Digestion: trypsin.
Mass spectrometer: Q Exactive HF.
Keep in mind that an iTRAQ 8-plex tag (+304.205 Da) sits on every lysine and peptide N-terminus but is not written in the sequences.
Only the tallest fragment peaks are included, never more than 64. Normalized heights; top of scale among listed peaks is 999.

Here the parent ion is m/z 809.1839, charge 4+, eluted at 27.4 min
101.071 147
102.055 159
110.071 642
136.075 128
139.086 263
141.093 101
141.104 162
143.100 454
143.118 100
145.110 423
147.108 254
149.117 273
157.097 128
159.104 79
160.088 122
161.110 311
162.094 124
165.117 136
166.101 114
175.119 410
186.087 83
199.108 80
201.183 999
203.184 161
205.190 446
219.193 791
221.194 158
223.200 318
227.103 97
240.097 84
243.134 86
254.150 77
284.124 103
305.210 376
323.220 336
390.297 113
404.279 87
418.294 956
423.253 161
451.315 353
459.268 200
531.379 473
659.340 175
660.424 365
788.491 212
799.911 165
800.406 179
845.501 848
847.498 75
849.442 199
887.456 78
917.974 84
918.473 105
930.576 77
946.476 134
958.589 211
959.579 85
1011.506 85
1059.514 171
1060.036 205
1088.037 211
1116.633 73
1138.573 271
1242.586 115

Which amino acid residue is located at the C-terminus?
Arginine, symbol R.

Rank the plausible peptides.
ILEQGITGPEGHVLSRPEEVEAEAVNR
Conf.: 0.99
Lower-ranked matches: none close

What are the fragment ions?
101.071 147 imm. Q
102.055 159 imm. E
110.071 642 imm. H
136.075 128 none
139.086 263 none
141.093 101 none
141.104 162 none
143.100 454 none
143.118 100 none
145.110 423 none
147.108 254 none
149.117 273 none
157.097 128 none
159.104 79 none
160.088 122 none
161.110 311 none
162.094 124 none
165.117 136 none
166.101 114 none
175.119 410 y1
186.087 83 none
199.108 80 none
201.183 999 none
203.184 161 none
205.190 446 none
219.193 791 none
221.194 158 none
223.200 318 none
227.103 97 none
240.097 84 none
243.134 86 none
254.150 77 none
284.124 103 int(GPE)
305.210 376 intact tag
323.220 336 none
390.297 113 a1
404.279 87 none
418.294 956 b1
423.253 161 none
451.315 353 none
459.268 200 y4
531.379 473 b2
659.340 175 y6
660.424 365 b3
788.491 212 b4
799.911 165 y14++
800.406 179 y14++ 13C
845.501 848 b5
847.498 75 none
849.442 199 y15++
887.456 78 y8
917.974 84 y16++
918.473 105 y16++ 13C
930.576 77 none
946.476 134 y17++
958.589 211 b6
959.579 85 none
1011.506 85 none
1059.514 171 y19++
1060.036 205 none
1088.037 211 y20++
1116.633 73 none
1138.573 271 y21++
1242.586 115 y11